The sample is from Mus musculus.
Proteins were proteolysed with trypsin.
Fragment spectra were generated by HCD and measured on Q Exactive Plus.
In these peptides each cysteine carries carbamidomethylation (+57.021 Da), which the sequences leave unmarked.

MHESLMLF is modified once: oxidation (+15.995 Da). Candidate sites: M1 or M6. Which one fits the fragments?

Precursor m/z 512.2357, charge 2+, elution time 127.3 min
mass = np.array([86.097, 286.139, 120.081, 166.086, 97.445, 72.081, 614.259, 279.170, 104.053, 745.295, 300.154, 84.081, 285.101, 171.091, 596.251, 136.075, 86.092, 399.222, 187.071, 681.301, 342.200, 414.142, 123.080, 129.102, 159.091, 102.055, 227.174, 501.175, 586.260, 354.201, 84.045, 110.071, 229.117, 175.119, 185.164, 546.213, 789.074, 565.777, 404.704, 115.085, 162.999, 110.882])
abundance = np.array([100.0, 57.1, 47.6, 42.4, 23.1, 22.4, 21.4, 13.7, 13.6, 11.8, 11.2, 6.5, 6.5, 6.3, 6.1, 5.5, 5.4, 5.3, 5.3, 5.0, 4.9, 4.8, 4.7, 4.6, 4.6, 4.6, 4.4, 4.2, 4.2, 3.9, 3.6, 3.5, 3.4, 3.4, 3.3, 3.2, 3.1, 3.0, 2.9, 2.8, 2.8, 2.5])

Compatible with b2 at 285.101, b3 at 414.142 and b5 at 614.259: M1. Not compatible: M6. Position of the modification: M1. Written out: M[Oxidation]HESLMLF.

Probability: 98%
Assignments: 84.045 [immonium E-H2O], 86.097 [immonium L/I], 102.055 [immonium E], 104.053 [immonium M], 110.071 [immonium H], 120.081 [immonium F], 166.086 [y1], 279.170 [y2], 285.101 [b2], 414.142 [b3], 501.175 [b4], 586.260 [a5], 596.251 [b5-H2O], 614.259 [b5], 681.301 [b6-CH4SO], 745.295 [b6]